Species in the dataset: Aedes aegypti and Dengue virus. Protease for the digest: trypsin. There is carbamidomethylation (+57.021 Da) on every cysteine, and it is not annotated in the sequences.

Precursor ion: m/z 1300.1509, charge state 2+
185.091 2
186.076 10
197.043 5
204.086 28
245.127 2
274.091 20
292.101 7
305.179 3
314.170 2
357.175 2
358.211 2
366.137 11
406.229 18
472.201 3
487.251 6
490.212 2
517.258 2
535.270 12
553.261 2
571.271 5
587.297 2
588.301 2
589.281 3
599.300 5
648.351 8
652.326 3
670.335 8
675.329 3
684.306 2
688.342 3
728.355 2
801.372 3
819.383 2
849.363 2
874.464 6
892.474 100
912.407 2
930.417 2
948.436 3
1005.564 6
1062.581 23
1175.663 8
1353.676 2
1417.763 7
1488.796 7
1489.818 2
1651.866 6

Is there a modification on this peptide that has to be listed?
No, there is none to report.

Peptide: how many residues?
The peptide is 24 residues long.

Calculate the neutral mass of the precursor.
Neutral mass = 2 × (m/z − 1.00728) = 2598.287 Da.

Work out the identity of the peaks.
245.127 [int(PF)] | 305.179 [y(3)] | 314.170 [b(3)] | 358.211 [int(IPF)] | 406.229 [y(4)] | 487.251 [int(PFLE)] | 517.258 [y(5)-H2O] | 535.270 [y(5)] | 588.301 [int(PFLET)] | 599.300 [b(6)-H2O] | 648.351 [y(6)] | 670.335 [b(7)-H2O] | 675.329 [int(PFLETS)] | 688.342 [b(7)] | 801.372 [b(8)-H2O] | 819.383 [b(8)] | 874.464 [y(8)-H2O] | 892.474 [y(8)] | 930.417 [b(9)-H2O] | 948.436 [b(9)] | 1005.564 [y(9)] | 1062.581 [y(10)] | 1175.663 [y(11)] | 1417.763 [y(13)] | 1488.796 [y(14)] | 1651.866 [y(15)]

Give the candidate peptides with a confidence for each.
VVDTTTAMEYANQLGIPFLETSAK, probability 99%

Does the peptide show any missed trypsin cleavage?
It has none.